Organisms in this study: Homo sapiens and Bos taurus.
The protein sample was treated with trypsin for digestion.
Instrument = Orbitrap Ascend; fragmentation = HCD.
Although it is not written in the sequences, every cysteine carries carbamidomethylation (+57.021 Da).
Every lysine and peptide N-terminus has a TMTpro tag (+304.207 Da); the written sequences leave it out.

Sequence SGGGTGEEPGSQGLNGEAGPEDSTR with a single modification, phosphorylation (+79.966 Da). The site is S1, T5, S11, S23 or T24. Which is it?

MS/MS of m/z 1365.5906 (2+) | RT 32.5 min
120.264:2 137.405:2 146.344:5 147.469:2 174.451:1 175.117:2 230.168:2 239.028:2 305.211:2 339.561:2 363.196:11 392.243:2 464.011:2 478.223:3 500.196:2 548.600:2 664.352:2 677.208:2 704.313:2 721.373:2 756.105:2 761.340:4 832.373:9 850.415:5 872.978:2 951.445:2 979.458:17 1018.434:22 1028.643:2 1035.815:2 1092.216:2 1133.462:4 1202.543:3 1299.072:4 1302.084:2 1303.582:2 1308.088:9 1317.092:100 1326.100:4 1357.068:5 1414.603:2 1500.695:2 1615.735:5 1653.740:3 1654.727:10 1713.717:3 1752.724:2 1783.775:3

The modification is assigned to S11: SGGGTGEEPGS(ph)QGLNGEAGPEDSTR. b5 at 664.352, b7 at 850.415 and b8 at 979.458 can be matched with the modification on S11, but not with it on T5. Fits S11, not S1: b1 at 392.243, b7 at 850.415 and b8 at 979.458. Evidence: y3 at 363.196, y8 at 832.373 and y10 at 1018.434. Fits S11. Does not fit S23.

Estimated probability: 99%
Peak labels: 1018.434 -> y10 | 979.458 -> b8 | 363.196 -> y3 | 832.373 -> y8 | 1357.068 -> p-NH3 2+ | 850.415 -> b7 | 761.340 -> y7 | 478.223 -> y4 | 1202.543 -> b11-H3PO4 | 1653.740 -> y17-H3PO4 | 305.211 -> whole tag | 392.243 -> b1 | 1752.724 -> b16-NH3 | 175.117 -> y1 | 664.352 -> b5 | 721.373 -> b6 | 704.313 -> y6